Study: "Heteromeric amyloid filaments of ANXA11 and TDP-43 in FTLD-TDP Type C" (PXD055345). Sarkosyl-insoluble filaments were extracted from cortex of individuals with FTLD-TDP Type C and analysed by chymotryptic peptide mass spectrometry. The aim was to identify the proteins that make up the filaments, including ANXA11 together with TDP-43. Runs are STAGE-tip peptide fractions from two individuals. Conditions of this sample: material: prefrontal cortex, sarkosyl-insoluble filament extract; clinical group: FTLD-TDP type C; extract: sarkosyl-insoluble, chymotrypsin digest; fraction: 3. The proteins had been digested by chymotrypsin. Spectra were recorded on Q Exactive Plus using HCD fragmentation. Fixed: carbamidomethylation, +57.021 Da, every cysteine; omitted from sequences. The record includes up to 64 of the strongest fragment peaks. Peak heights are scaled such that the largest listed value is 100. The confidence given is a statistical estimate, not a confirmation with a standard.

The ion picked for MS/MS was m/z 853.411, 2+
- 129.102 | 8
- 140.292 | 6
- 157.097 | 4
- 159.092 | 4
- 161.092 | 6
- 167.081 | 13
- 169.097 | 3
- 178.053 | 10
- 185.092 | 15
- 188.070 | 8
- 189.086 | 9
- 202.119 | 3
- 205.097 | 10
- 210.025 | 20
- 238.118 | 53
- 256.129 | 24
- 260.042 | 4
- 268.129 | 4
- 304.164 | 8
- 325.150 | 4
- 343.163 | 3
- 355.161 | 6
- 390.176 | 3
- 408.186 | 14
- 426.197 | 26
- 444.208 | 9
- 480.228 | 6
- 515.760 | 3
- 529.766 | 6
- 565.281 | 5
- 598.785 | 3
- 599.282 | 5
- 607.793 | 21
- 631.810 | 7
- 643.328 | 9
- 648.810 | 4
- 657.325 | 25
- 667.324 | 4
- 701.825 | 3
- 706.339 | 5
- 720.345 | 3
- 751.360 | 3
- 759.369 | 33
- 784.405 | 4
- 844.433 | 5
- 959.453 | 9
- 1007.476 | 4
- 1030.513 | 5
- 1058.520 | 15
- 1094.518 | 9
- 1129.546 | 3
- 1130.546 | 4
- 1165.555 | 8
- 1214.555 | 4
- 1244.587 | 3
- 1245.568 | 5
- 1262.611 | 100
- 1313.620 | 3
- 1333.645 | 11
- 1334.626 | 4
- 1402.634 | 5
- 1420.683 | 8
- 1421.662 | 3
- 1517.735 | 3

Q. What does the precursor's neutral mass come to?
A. From (m/z − 1.00728) × 2 we get 1704.807 Da.

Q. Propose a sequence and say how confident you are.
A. TSPSAPASSRTSTGNVW
Match confidence: 0.99

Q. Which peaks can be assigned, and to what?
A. 1262.611 [y12] | 238.118 [PSA-H2O internal] | 759.369 [y15^2+] | 426.197 [b5-H2O] | 256.129 [PSA internal] | 607.793 [b13-NH3^2+] | 185.092 [SP internal] | 167.081 [SP-H2O internal] | 1333.645 [y13] | 205.097 [y1] | 189.086 [b2] | 1094.518 [y10] | 444.208 [b5] | 1165.555 [y11] | 304.164 [y2] | 1420.683 [y14] | 631.810 [y12^2+] | 355.161 [b4-H2O] | 161.092 [a2] | 1245.568 [y12-NH3] | 1402.634 [b15] | 157.097 [SP-CO internal] | 1007.476 [y9] | 268.129 [b3-H2O] | 1130.546 [b12] | 159.092 [imm W] | 1214.555 [b13-NH3] | 667.324 [y13^2+] | 1244.587 [y12-H2O] | 751.360 [b16^2+] | 169.097 [AP internal] | 1517.735 [y15] | 701.825 [b15^2+]

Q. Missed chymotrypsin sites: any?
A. Zero missed sites.